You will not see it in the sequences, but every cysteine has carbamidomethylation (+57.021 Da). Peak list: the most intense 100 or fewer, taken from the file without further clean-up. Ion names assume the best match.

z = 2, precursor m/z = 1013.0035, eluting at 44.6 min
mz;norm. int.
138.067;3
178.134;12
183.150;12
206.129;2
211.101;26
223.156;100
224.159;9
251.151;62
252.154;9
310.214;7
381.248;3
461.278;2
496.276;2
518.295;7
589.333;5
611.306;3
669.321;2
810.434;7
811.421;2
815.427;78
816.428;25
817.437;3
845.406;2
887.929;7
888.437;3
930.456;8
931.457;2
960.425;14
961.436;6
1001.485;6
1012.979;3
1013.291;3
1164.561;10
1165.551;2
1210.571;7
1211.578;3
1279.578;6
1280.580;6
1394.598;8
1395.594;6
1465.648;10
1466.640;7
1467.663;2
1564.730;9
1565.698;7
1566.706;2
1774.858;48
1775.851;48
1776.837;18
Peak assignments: 223.156 a2, 815.427 y9, 251.151 b2, 1775.851 y18 isotope, 1774.858 y18, 816.428 y9 isotope, 1465.648 y15, 1164.561 y12, 224.159 a2 isotope, 1564.730 b15, 252.154 b2 isotope, 930.456 y10, 1394.598 y14, 1210.571 b11, 310.214 internal PIV, 1466.640 y15 isotope, 887.929 y18²⁺, 518.295 y6, 1280.580 y13 isotope, 1001.485 y11, 1279.578 y13, 1395.594 y14 isotope, 589.333 y7, 381.248 internal PIVA, 817.437 y9 2nd isotope, 1211.578 b11 isotope, 888.437 y18²⁺ isotope, 611.306 internal PIVADD, 496.276 internal PIVAD, 931.457 y10 isotope, 461.278 y5
Possible sequences:
  HIPIVADDYADPEAGSGAVK: 0.99
Mods: none
Molecular formula: C89H137N23O31
Monoisotopic mass: 2023.9851 Da
Bond coverage: 11 of 19
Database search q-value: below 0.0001
Organism: Brucella abortus
Order taken from the database: H1-I2, P3-V5, P12-E13, S16-K20

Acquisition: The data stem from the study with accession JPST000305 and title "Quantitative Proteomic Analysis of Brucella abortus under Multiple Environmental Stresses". Source species: Brucella abortus. Recorded for this sample: strain: 104-M; material: cells. Proteins were proteolysed with trypsin. MS instrument: Q Exactive.